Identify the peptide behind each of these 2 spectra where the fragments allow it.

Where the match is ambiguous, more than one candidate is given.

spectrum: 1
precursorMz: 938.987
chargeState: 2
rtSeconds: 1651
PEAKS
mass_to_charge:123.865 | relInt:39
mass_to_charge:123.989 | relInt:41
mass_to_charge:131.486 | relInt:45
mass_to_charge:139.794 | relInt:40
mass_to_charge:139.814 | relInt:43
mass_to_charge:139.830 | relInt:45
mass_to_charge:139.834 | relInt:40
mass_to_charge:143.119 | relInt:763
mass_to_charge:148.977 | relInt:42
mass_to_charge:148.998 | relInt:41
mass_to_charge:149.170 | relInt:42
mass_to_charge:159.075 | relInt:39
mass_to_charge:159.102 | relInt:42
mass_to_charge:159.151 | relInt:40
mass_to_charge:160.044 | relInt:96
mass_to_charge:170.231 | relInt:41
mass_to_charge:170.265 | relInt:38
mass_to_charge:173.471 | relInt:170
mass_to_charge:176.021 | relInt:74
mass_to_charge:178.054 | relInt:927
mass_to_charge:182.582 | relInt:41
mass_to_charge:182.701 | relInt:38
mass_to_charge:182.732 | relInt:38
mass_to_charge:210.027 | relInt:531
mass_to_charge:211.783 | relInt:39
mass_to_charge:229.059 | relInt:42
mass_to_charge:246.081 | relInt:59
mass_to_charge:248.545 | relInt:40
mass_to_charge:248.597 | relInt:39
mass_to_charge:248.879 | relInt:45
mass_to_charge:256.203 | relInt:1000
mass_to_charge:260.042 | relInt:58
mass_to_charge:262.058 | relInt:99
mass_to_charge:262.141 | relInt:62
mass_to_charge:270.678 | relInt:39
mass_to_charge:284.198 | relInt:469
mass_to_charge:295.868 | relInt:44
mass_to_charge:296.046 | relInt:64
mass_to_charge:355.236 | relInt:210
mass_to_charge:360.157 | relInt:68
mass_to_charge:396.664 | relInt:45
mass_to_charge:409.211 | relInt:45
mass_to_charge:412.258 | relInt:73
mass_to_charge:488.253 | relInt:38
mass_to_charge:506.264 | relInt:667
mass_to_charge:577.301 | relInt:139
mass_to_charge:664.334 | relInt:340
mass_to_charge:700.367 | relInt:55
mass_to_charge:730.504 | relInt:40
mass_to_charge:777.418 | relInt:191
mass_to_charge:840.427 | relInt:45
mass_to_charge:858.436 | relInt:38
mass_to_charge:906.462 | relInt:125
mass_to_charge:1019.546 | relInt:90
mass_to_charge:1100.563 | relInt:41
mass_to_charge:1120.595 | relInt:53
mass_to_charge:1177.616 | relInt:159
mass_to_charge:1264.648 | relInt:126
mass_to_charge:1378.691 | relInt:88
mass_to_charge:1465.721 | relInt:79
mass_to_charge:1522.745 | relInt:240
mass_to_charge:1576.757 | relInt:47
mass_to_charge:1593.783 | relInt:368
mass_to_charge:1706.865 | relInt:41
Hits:
  [Carbamidomethyl]-ILAGSNSGTLEISAPFDK (0.80)
Precursor neutral mass: 1875.959 Da
Fragment assignments: 262.14 is y2 | 409.21 is y3 | 506.26 is y4 | 577.30 is y5 | 664.33 is y6 | 777.42 is y7 | 906.46 is y8 | 1019.55 is y9 | 1120.60 is y10 | 1177.62 is y11 | 1264.65 is y12 | 1378.69 is y13 | 1465.72 is y14 | 1522.75 is y15 | 1593.78 is y16 | 1706.87 is y17 | 284.20 is b2 | 355.24 is b3 | 412.26 is b4 | 700.37 is b7 | 858.44 is b9 | 1100.56 is b11 | 488.25 is y4-H2O | 1576.76 is y16-NH3 | 840.43 is b9-H2O | 143.12 is a1 | 256.20 is a2 | 360.16 is int(PFD)

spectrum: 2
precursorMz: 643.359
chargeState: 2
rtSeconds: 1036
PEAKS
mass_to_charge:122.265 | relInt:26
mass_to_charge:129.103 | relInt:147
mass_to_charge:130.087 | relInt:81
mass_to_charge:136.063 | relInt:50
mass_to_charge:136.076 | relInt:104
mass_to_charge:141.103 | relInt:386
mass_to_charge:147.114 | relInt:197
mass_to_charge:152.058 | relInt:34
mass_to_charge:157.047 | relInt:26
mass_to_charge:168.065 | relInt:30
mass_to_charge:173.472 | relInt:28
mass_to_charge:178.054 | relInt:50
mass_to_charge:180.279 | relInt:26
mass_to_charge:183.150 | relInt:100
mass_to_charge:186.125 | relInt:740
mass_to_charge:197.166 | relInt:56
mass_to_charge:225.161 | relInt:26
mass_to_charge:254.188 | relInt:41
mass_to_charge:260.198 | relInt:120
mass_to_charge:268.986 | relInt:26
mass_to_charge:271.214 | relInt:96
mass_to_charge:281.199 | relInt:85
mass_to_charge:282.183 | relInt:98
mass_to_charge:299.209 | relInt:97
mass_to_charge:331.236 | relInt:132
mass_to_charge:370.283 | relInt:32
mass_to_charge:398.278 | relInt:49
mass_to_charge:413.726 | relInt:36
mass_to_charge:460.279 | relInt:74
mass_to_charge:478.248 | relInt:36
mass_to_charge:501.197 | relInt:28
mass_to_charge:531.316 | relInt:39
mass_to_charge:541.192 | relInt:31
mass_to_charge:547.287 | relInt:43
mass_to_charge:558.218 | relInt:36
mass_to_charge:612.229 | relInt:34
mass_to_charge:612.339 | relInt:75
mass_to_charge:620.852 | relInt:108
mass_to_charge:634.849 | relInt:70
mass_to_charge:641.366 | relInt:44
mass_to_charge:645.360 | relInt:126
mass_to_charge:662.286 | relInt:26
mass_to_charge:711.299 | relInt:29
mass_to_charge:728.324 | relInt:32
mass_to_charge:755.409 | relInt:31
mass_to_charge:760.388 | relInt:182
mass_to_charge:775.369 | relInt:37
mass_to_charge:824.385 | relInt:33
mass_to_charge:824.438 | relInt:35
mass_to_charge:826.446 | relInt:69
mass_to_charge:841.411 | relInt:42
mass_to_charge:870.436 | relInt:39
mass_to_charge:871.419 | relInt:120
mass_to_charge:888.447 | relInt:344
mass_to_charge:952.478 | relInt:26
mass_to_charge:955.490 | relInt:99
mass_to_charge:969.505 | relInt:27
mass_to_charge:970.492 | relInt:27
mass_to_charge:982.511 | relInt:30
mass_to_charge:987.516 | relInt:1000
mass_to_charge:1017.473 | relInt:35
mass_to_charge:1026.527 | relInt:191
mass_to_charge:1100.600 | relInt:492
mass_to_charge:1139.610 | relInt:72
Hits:
  [Carbamidomethyl]-KLVQDNAEALK (0.75)
  K[Carbamidomethyl]LVQDNAEALK (0.15)
Localization is not certain.
Precursor neutral mass: 1284.703 Da
Fragment assignments for the first candidate: 147.11 is y1 | 260.20 is y2 | 331.24 is y3 | 460.28 is y4 | 531.32 is y5 | 645.36 is y6 | 760.39 is y7 | 888.45 is y8 | 987.52 is y9 | 1100.60 is y10 | 186.13 is b1 | 299.21 is b2 | 398.28 is b3 | 641.37 is b5 | 755.41 is b6 | 826.45 is b7 | 413.73 is b7^2 | 955.49 is b8 | 478.25 is b8^2 | 1026.53 is b9 | 1139.61 is b10 | 129.10 is y1-H2O | 130.09 is y1-NH3 | 870.44 is y8-H2O | 871.42 is y8-NH3 | 969.51 is y9-H2O | 970.49 is y9-NH3 | 281.20 is b2-H2O | 282.18 is b2-NH3 | 271.21 is a2 | 370.28 is a3 | 634.85 is precursor-NH3^2

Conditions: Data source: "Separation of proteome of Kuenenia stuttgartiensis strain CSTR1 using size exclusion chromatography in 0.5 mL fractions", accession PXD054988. Sample organism: Candidatus Kuenenia stuttgartensis. Proteins were digested with trypsin. Run on Orbitrap Fusion, fragmented with HCD.